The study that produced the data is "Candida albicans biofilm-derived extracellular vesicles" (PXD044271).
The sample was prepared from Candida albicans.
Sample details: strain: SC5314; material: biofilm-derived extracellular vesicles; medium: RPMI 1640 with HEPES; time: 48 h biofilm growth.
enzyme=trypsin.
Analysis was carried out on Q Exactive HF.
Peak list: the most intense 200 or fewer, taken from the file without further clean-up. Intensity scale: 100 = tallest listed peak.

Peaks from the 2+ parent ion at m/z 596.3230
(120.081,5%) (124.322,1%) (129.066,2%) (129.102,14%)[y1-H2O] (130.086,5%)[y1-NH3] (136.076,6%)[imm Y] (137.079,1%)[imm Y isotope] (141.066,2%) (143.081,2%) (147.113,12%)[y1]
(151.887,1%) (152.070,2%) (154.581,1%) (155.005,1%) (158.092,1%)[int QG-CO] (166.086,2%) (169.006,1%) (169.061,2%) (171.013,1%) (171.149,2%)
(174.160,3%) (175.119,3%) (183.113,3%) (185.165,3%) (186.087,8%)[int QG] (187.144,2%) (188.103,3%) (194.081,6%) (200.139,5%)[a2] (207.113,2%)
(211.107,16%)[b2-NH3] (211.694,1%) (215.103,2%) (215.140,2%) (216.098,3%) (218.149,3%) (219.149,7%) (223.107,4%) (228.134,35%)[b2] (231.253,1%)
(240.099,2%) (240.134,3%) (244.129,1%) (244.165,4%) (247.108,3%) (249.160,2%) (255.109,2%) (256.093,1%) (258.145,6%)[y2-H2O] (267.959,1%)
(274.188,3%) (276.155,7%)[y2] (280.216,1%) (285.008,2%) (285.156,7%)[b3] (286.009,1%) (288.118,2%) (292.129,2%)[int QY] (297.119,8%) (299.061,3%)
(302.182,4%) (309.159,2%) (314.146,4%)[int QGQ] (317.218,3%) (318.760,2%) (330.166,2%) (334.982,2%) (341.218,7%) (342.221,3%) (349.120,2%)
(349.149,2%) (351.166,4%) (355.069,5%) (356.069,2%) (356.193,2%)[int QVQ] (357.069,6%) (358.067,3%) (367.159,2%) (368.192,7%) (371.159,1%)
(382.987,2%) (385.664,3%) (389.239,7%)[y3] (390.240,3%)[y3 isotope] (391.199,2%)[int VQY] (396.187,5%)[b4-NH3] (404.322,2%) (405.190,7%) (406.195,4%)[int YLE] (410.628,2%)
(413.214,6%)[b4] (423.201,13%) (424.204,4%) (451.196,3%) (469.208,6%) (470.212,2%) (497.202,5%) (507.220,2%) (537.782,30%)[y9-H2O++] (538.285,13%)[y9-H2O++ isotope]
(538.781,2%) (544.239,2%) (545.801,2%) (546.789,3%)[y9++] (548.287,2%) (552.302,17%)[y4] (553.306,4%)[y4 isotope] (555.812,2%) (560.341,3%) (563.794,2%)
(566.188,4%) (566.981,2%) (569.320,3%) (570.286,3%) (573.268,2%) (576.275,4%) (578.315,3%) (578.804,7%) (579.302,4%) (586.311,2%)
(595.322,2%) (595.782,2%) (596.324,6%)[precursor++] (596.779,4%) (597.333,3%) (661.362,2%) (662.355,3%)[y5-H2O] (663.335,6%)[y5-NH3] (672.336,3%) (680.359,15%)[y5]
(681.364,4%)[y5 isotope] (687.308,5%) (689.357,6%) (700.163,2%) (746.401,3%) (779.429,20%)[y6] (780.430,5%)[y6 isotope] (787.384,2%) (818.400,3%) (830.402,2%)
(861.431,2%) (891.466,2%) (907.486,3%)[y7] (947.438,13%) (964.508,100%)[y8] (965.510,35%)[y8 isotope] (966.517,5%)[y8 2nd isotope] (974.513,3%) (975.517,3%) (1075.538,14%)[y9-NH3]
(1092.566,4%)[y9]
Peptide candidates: {"VQGQVQYLEK": "firm, 99%"}
PTMs: none; Chemical formula: C53H86N14O17; Calculated monoisotopic mass: 1190.6295 Da; Precursor error: +1.6 ppm; Explained intensity: 57%; Bond coverage: 9 of 9; Protein match: Glucan 1,3-beta-glucosidase (XOG1, P29717); Position in protein: 147-156; Organism: Candida albicans; Measured neutral mass: 1190.631 Da; Termini: one end was not made by the enzyme